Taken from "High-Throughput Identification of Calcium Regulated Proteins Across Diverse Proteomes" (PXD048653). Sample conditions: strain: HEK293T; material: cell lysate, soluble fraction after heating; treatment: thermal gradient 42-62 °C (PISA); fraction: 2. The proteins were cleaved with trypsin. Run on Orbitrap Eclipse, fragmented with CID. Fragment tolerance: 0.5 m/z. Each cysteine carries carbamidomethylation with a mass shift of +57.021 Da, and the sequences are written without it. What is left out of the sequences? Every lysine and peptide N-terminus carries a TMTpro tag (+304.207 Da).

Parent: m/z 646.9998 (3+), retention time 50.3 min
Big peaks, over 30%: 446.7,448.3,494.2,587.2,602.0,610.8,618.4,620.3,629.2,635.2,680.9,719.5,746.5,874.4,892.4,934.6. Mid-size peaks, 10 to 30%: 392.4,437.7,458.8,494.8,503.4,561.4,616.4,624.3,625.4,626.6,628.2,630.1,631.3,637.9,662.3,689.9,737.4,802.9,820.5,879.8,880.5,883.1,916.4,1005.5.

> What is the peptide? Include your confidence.
SPSDNSLNTTGIICR
P(correct): 0.99
Close rivals: none

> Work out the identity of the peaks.
448.3 y(3)
561.4 y(4)
618.4 y(5)
719.5 y(6)
820.5 y(7)
934.6 y(8)
392.4 b(1)
892.4 b(6)
1005.5 b(7)
503.4 b(7)^2+
610.8 b(9)^2+
689.9 b(11)^2+
746.5 b(12)^2+
802.9 b(13)^2+
883.1 b(14)^2+
458.8 y(8)-H2O^2+
602.0 b(9)-H2O^2+
680.9 b(11)-H2O^2+
737.4 b(12)-H2O^2+

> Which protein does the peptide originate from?
Trafficking protein particle complex subunit 10 (TRAPPC10, P48553), residues 683 to 697.

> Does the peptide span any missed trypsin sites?
No missed cleavages.

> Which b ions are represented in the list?
b1, b6, b7, b9, b11, b12, b13 and b14.